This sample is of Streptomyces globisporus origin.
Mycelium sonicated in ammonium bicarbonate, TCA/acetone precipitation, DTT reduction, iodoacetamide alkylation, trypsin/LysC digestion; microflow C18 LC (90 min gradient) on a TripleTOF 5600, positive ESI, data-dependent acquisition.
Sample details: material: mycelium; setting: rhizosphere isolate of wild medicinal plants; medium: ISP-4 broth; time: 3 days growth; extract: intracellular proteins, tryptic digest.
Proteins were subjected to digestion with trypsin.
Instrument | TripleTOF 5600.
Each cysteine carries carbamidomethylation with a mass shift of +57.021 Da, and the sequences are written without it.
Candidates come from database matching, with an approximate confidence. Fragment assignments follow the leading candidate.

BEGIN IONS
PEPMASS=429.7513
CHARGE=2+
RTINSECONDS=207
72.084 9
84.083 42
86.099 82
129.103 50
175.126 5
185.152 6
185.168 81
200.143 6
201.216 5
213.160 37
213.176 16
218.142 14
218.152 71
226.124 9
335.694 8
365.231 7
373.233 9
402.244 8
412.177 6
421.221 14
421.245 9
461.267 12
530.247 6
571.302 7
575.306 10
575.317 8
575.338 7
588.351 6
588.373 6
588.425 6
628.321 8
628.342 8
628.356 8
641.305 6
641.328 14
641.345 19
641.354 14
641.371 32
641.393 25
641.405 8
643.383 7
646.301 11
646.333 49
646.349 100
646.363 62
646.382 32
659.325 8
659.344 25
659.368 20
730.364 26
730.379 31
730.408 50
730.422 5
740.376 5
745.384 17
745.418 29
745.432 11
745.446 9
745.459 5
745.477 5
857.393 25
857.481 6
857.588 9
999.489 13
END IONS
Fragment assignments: 86.099 -> imm L/I, 129.103 -> y1-H2O, 185.168 -> a2, 213.160 -> b2, 218.152 -> y2, 421.245 -> precursor-NH3^2+, 461.267 -> y4, 575.317 -> y5, 628.342 -> y6-H2O, 641.354 -> b6, 646.349 -> y6, 745.418 -> y7
Best hit: IVANKDAK
Match probability: 99%
Could also be: none in contention
Modifications: none
Elemental formula: C37H67N11O12
Calculated mass: 857.4971 Da
Error: -10.5 ppm
Intensity explained: 40%
From protein: 4-hydroxy-tetrahydrodipicolinate synthase (dapA, A0A927GPN6)
Residues: 166-173
Organism: Streptomyces globisporus
Observed mass: 857.488 Da
Residues whose order the peaks leave open: K5-D6, A7-K8